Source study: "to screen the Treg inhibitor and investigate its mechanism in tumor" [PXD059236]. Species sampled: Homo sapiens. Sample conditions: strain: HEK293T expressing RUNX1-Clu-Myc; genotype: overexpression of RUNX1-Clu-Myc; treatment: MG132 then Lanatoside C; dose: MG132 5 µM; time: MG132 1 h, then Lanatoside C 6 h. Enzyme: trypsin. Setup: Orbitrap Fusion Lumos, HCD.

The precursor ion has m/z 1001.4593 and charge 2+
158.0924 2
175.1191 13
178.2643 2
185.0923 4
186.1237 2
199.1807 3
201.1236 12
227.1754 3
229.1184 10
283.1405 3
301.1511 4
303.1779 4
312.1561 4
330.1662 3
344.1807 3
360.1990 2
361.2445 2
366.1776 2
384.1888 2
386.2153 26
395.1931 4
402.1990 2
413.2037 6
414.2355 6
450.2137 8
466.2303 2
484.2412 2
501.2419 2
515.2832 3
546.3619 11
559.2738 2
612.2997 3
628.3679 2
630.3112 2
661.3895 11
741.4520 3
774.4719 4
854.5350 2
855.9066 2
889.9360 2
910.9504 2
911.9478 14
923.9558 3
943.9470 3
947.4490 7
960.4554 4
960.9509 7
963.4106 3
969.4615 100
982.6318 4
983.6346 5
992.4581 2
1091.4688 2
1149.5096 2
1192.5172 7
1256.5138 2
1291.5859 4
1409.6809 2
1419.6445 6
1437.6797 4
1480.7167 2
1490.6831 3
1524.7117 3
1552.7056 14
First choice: DLTTAGAVTQC(cam)YRDM(ox)GAR
Conf.: 99%
Mods: carbamidomethylation on C11 and oxidation on M15; Formula: C80H132N26O30S2; Precursor error: -0.2 ppm; Protein match: Large ribosomal subunit protein eL20 (RPL18A, Q02543); Protein positions: 99-116; Residues the ladder does not order: T4-G6, V8-R13, G16-A17
Interpreted peaks: y1 175.1191, y3 303.1779, y4 450.2137, y17(2+) 943.9470, b2 229.1184, b3 330.1662, b6 559.2738, b7 630.3112, b13 1437.6797, b14 1552.7056, y1-NH3 158.0924, y4-CH4SO 386.2153, y5-CH4SO 501.2419, y10-NH3 1256.5138, y17-CH4SO(2+) 911.9478, b3-H2O 312.1561, b4-H2O 413.2037, b5-H2O 484.2412, b7-H2O 612.2997, a2 201.1236, a13 1409.6809, a14 1524.7117, parent-CH4SO(2+) 969.4615, parent-H2O(2+) 992.4581, internal TAGA 301.1511